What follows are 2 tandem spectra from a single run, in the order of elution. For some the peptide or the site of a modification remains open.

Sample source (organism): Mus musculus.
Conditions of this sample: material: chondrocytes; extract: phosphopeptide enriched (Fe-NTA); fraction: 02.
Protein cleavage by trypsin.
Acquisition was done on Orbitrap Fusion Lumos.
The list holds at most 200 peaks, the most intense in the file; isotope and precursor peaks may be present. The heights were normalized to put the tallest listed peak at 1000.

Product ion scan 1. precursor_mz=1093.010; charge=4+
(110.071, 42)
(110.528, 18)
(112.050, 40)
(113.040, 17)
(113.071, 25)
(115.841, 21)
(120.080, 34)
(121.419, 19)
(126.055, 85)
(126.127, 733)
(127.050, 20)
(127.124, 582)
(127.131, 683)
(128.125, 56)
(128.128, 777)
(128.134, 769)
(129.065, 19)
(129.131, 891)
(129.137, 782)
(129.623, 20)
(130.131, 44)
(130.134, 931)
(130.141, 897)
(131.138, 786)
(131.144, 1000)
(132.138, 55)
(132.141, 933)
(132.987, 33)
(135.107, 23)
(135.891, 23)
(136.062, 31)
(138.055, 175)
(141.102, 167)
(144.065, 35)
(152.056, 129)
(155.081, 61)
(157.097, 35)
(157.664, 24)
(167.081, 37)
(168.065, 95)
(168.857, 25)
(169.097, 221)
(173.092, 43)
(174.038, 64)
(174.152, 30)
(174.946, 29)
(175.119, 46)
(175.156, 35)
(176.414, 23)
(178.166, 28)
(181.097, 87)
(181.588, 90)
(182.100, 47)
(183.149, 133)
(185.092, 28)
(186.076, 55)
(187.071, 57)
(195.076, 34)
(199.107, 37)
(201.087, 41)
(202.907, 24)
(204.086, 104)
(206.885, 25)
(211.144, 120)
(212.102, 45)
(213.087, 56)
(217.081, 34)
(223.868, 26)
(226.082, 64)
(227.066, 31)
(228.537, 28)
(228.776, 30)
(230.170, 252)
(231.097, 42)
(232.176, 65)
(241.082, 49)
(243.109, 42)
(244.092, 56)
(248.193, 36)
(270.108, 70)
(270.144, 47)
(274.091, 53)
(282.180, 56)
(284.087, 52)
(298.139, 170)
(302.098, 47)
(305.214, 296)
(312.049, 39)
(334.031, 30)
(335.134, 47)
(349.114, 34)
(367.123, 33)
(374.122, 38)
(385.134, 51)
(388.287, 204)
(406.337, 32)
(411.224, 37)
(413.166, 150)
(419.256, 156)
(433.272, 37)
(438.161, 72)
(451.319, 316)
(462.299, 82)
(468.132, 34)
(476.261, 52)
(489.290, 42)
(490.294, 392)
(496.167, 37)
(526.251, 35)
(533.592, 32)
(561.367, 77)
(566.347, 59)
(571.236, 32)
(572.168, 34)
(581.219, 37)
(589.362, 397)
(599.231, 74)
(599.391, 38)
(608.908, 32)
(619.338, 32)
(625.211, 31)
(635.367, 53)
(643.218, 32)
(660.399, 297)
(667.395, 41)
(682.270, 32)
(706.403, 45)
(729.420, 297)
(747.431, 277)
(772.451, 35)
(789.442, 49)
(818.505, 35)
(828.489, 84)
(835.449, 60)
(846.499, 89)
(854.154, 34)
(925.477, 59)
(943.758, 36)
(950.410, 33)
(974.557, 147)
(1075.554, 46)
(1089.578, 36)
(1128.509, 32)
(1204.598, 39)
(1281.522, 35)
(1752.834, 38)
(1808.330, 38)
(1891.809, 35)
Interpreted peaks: 126.127 [reporter]; 127.124 [reporter]; 127.131 [reporter]; 128.125 [reporter]; 128.128 [reporter]; 128.134 [reporter]; 129.131 [reporter]; 129.137 [reporter]; 130.131 [reporter]; 130.134 [reporter]; 130.141 [reporter]; 131.138 [reporter]; 131.144 [reporter]; 132.138 [reporter]; 132.141 [reporter]; 212.102 [int. GPG]; 243.109 [int. GNA]; 270.108 [int. N[+0.9840]GP]; 305.214 [tag ion]; 419.256 [b_1]; 451.319 [y_1]; 462.299 [a_2]; 490.294 [b_2]; 561.367 [a_3]; 566.347 [y_2]; 589.362 [b_3]; 635.367 [int. K[+304.2071]SD]; 660.399 [b_4]; 667.395 [y_3]; 729.420 [b_5-H2O]; 747.431 [b_5]; 818.505 [a_6]; 828.489 [b_6-H2O]; 846.499 [b_6]; 925.477 [y_5]; 974.557 [b_7]; 1089.578 [b_8]
Hits:
- [+304.2071]-NAVASVQN[+0.9840]GPGGGT[+79.9663]SSSSIGNAS[+79.9663]K[+304.2071]SDESGAEETDK[+304.2071] [0.65]
- anything else [0.35]

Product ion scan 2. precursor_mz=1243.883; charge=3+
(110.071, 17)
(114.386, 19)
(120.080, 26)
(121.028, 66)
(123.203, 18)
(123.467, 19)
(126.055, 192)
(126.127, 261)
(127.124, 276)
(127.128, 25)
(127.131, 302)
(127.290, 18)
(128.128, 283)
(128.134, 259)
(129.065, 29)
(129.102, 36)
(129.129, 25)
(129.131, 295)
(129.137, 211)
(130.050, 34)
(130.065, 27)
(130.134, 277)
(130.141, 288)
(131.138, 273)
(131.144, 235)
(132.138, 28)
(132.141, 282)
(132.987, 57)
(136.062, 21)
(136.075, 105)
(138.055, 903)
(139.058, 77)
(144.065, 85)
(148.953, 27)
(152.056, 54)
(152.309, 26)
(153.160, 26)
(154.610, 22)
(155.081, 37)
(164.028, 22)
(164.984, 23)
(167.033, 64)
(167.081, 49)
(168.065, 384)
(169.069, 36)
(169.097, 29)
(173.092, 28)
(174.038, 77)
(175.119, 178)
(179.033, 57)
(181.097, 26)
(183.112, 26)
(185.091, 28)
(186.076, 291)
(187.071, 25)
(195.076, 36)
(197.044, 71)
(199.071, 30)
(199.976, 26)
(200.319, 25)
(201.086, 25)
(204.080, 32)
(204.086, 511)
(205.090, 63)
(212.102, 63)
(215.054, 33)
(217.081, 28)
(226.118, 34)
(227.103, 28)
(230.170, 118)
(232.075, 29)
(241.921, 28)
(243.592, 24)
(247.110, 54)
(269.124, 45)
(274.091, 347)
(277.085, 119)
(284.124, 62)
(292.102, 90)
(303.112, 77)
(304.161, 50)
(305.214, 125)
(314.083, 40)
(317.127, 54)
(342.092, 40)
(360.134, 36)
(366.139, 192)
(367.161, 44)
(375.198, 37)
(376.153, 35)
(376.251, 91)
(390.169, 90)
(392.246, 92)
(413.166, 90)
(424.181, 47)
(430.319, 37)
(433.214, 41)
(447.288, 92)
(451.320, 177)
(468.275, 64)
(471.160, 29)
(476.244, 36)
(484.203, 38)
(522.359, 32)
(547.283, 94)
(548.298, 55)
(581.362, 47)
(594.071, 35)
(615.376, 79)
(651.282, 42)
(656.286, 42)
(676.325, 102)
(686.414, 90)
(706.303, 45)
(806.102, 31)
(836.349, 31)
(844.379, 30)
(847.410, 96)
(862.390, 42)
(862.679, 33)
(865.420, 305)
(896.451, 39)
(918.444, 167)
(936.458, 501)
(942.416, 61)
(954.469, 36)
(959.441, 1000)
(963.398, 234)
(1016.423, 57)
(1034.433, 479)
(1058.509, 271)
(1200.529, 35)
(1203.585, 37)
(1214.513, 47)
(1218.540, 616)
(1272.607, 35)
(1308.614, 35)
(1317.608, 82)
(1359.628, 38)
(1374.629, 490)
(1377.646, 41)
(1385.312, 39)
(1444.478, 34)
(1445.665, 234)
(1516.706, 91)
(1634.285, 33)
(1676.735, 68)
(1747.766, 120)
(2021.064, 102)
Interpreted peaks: 126.127 [reporter]; 127.124 [reporter]; 127.128 [reporter]; 127.131 [reporter]; 128.128 [reporter]; 128.134 [reporter]; 129.065 [int. AG]; 129.129 [reporter]; 129.131 [reporter]; 129.137 [reporter]; 130.134 [reporter]; 130.141 [reporter]; 131.138 [reporter]; 131.144 [reporter]; 132.138 [reporter]; 132.141 [reporter]; 155.081 [int. PG]; 169.097 [int. AP]; 173.092 [int. AT]; 175.119 [y_1]; 187.071 [int. DA]; 199.071 [int. TD-H2O]; 201.086 [int. EA]; 204.080 [int. AC[+57.0215]-CO]; 217.081 [int. TD]; 232.075 [int. AC[+57.0215]]; 247.110 [int. VM[+15.9949]]; 277.085 [int. M[+15.9949]E]; 284.124 [int. DAP]; 303.112 [int. AC[+57.0215]A]; 304.161 [y_2]; 305.214 [tag ion]; 317.127 [int. GVC[+57.0215]]; 360.134 [int. C[+57.0215]AAG]; 375.198 [y_3]; 376.153 [int. VM[+15.9949]E]; 390.169 [int. M[+15.9949]EI]; 392.246 [b_1]; 413.166 [int. PGEE]; 476.244 [y_4]; 484.203 [int. PGEEA]; 547.283 [y_5]; 548.298 [b_3-H3PO4]; 676.325 [y_6]; 844.379 [y_8-H2O]; 862.390 [y_8]; 865.420 [b_6-H3PO4]; 936.458 [b_7-H3PO4]; 942.416 [y_9-NH3]; 959.441 [y_9]; 963.398 [b_6]; 1016.423 [b_7-H2O]; 1034.433 [b_7]; 1058.509 [y_10]; 1200.529 [y_11-H2O]; 1214.513 [b_9-H2O]; 1218.540 [y_11]; 1308.614 [b_11-H3PO4]; 1317.608 [y_12]; 1374.629 [y_13]; 1445.665 [y_14]; 1516.706 [y_15]; 1676.735 [y_16]; 1747.766 [y_17]
Hits:
- [+304.2071]-SSS[+79.9663]TTDAPTSSSVM[+15.9949]EIAC[+57.0215]AAGVC[+57.0215]VPGEEATAER with an M+1 precursor [0.35]
- [+304.2071]-SS[+79.9663]STTDAPTSSSVM[+15.9949]EIAC[+57.0215]AAGVC[+57.0215]VPGEEATAER with an M+1 precursor [0.30]
- [+304.2071]-SSSTT[+79.9663]DAPTSSSVM[+15.9949]EIAC[+57.0215]AAGVC[+57.0215]VPGEEATAER with an M+1 precursor [0.15]
- [+304.2071]-SSST[+79.9663]TDAPTSSSVM[+15.9949]EIAC[+57.0215]AAGVC[+57.0215]VPGEEATAER with an M+1 precursor [0.10]
Positional isomers that this scan does not fully resolve.